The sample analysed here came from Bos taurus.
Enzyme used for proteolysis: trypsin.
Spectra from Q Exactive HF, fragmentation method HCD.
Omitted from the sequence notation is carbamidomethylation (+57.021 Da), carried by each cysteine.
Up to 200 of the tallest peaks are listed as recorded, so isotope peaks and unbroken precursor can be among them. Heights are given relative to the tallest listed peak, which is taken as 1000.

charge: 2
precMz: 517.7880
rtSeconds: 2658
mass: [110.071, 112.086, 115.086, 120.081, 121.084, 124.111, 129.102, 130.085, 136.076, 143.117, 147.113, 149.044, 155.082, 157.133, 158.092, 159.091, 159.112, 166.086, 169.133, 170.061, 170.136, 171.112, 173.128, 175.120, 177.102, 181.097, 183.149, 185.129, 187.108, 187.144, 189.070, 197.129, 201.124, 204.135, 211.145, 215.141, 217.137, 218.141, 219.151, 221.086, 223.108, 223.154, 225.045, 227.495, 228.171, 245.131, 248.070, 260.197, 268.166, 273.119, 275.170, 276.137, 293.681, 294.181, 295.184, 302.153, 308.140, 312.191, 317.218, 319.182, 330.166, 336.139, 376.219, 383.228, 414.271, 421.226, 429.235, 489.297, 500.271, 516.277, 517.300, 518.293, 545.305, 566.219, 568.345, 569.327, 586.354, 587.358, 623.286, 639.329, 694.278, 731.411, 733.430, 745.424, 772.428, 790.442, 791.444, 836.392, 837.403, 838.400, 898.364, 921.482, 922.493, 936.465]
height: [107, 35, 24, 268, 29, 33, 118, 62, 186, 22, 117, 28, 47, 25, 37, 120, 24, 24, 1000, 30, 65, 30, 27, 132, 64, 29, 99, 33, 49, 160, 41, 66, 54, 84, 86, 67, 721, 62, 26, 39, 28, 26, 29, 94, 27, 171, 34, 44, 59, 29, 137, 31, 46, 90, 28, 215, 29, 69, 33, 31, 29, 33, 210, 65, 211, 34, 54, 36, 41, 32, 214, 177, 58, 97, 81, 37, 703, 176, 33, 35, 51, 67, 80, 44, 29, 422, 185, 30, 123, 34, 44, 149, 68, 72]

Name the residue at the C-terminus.
That is lysine (K).

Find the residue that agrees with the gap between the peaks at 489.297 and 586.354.
With a residue mass of 97.053, proline (P) matches the gap of 97.057.

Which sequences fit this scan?
LMGFPLTAGK (confident)

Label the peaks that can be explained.
120.081	immonium F
121.084	immonium F 13C
129.102	y1-H2O
130.085	y1-NH3
147.113	y1
183.149	int PL-CO
187.108	y2-NH3
189.070	int MG
204.135	y2
211.145	int PL
217.137	a2
218.141	a2 13C
245.131	b2
275.170	y3
293.681	y6^2
294.181	int PLT-H2O
295.184	int PLT-H2O 13C
302.153	b3
312.191	int PLT
336.139	int MGF
376.219	y4
383.228	int PLTA
489.297	y5
568.345	y6-H2O
569.327	y6-NH3
586.354	y6
587.358	y6 13C
733.430	y7
772.428	y8-H2O
790.442	y8
791.444	y8 13C
921.482	y9
922.493	y9 13C

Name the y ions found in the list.
y1, y2, y3, y4, y5, y6, y7, y8 and y9.